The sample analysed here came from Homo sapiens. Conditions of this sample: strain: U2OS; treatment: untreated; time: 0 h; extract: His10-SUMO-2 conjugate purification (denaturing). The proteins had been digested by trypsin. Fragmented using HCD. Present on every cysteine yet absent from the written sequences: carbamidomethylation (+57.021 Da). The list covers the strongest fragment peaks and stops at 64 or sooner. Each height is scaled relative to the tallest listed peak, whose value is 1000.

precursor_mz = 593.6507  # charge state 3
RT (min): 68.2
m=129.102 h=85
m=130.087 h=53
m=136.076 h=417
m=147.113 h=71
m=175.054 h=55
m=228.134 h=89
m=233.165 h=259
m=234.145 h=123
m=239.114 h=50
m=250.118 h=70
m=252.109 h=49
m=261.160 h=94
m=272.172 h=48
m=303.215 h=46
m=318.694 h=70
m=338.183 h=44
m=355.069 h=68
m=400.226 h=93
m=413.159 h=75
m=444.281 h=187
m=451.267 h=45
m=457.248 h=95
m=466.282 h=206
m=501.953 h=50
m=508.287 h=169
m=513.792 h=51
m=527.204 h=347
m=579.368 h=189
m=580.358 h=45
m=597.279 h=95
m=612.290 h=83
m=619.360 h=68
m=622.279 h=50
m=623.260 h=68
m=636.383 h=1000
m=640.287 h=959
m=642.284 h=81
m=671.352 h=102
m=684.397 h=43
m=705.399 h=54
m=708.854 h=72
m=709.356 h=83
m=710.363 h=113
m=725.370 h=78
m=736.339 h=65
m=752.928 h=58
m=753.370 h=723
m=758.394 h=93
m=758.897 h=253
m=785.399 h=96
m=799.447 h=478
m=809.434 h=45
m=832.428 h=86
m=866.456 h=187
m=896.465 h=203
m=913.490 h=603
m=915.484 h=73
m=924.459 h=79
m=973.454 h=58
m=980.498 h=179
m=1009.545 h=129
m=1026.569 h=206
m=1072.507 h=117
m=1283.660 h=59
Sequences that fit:
  (+43.01)-MTHNLLLNYGLYRK (prob. 99%)
Elemental formula: C80H127N23O21S
Explained intensity: 71%
Bond coverage: 13 of 13
Stretches of unproven order: none
Identified fragments: 147.113 (y1); 303.215 (y2); 466.282 (y3); 579.368 (y4); 636.383 (y5); 318.694 (y5 2+); 799.447 (y6); 400.226 (y6 2+); 913.490 (y7); 457.248 (y7 2+); 1026.569 (y8); 513.792 (y8 2+); 501.953 (y12 3+); 175.054 (b1); 413.159 (b3); 527.204 (b4); 640.287 (b5); 753.370 (b6); 866.456 (b7); 980.498 (b8); 129.102 (y1-H2O); 130.087 (y1-NH3); 619.360 (y5-NH3); 896.465 (y7-NH3); 1009.545 (y8-NH3); 622.279 (b5-H2O); 623.260 (b5-NH3); 736.339 (b6-NH3); 612.290 (a5); 228.134 (NL internal); 239.114 (TH internal); 252.109 (HN internal); 136.076 (Y immonium)